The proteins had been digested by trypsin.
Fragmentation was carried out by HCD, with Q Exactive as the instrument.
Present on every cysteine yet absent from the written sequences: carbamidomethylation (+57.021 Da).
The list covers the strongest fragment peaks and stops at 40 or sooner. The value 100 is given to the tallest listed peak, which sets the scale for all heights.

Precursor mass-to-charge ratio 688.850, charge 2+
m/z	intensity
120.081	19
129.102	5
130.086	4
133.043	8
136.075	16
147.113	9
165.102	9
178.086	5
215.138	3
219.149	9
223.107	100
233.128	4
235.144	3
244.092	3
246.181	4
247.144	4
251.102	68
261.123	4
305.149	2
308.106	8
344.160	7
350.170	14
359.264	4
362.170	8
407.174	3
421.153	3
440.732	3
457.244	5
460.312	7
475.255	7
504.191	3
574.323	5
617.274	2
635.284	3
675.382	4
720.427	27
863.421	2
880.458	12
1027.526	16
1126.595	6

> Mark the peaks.
147.113 is y1 +K | 246.181 is y2 +V | 359.264 is y3 +L | 460.312 is y4 +T | 720.427 is y6 +PY | 880.458 is y7 +C | 440.732 is y7++ | 1027.526 is y8 +F | 1126.595 is y9 +V | 251.102 is b2 +SY | 350.170 is b3 +V | 129.102 is y1-H2O | 130.086 is y1-NH3 | 223.107 is a2 | 215.138 is int TL | 219.149 is int VF-CO | 233.128 is int PY-CO | 247.144 is int VF | 261.123 is int PY | 308.106 is int FC | 344.160 is int PYT-H2O | 362.170 is int PYT | 407.174 is int VFC | 421.153 is int CPY | 475.255 is int PYTL | 574.323 is int PYTLV | 120.081 is Imm-F | 133.043 is Imm-C(cam) | 136.075 is Imm-Y

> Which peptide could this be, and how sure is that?
SYVFCPYTLVK
Match confidence: 99%

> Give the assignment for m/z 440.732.
The peak at m/z 440.732 belongs to y7++, i.e. the last 7 residues (CPYTLVK), charge 2+.